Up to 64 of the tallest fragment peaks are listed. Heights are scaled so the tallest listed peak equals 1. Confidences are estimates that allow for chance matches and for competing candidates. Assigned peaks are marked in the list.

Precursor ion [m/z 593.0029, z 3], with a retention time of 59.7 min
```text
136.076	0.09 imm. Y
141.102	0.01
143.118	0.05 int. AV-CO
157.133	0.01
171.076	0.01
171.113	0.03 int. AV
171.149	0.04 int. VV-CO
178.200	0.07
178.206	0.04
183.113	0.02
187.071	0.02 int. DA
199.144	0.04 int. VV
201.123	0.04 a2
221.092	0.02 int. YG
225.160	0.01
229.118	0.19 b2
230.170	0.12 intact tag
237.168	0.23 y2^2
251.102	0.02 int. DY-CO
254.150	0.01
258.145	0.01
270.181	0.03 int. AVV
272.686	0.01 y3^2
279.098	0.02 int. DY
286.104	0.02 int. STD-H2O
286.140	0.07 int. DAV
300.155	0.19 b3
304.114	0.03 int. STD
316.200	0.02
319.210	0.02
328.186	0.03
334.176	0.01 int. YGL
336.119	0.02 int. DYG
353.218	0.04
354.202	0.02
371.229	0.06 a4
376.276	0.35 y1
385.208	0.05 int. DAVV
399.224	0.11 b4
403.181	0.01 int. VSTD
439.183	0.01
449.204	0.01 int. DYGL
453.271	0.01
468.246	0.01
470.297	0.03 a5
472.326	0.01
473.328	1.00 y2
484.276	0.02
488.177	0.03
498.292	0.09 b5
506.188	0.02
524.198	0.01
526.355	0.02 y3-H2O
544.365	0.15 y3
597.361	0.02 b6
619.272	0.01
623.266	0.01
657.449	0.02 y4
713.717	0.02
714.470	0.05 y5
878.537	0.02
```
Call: LDAVVVSTDYGLAPK[TMT6plex] (confidence 0.99)
Formula: C78[13C]4H134N17[15N]O25
Theoretical neutral mass: 1775.9872 Da
Precursor error: -0.2 ppm
Intensity explained: 86%
Bond coverage: 10 of 14
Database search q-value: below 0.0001
Organism: Mus musculus
Measured neutral mass: 1775.987 Da

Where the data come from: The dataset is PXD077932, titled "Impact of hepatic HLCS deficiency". The sample under study is from Mus musculus. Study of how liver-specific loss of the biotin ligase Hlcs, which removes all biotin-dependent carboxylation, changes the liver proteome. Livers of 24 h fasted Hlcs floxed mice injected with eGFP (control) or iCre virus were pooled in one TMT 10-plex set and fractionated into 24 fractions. Conditions of this sample: run type: fraction series; material: liver; genotype: Hlcs floxed; time: 24 h fasted; tmt mix: eGFP-injected control and iCre-injected Hlcs liver knockout; fraction: 14. Digested with trypsin. Fragmentation by HCD; spectra measured on Orbitrap Fusion Lumos.